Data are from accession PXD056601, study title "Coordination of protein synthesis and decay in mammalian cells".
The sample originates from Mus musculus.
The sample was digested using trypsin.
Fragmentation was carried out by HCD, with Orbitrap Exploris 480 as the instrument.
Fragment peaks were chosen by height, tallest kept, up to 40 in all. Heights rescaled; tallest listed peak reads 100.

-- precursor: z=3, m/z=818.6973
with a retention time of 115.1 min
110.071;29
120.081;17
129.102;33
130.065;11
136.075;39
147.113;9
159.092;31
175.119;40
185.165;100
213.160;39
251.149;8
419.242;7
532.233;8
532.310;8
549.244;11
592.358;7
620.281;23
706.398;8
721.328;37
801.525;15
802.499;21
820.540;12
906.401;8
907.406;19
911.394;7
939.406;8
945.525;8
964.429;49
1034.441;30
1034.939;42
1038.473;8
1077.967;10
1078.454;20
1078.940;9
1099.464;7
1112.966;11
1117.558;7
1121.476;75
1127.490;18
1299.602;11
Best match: unassigned
Precursor neutral mass: 2453.070 Da